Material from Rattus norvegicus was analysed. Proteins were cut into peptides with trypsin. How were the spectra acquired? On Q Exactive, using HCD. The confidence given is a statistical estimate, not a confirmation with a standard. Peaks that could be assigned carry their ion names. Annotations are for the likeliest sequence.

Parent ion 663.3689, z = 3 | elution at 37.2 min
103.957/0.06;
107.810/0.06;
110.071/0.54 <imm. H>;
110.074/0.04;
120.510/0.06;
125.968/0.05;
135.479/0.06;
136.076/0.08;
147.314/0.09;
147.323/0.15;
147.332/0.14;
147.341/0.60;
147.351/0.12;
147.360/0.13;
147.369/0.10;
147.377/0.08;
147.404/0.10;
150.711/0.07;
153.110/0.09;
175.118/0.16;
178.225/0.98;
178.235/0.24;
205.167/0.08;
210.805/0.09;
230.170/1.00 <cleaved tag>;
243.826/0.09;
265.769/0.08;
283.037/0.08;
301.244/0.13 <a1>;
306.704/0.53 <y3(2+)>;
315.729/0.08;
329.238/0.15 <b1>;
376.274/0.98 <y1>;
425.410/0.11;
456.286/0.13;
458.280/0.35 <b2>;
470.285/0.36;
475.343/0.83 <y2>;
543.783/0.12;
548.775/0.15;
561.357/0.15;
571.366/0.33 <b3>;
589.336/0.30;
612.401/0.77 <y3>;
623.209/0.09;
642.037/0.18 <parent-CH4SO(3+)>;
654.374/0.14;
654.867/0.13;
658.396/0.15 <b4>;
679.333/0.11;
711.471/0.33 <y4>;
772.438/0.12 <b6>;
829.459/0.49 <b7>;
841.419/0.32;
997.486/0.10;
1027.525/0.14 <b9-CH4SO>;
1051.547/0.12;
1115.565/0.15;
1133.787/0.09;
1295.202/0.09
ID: (+229.16)-VELSGGGM(+15.99)DSVVHVK(+229.16), probability 0.99
PTMs: a TMT 6/10/11-plex tag on the N-terminus, oxidation on M8 and a TMT 6/10/11-plex tag on K15; Formula: C80[13C]8H148N20[15N]2O27S; Monoisotopic mass: 1987.0814 Da; Precursor mass error: +1.7 ppm; Explained intensity: 51%; Backbone bonds with an ion: 10 of 14; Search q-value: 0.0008; Protein: Testis expressed 101 (Tex101, G3V8N9); Position in protein: 170-184; Taxon: Rattus norvegicus; Neutral mass: 1987.085 Da; Residues the ladder does not order: M8-V11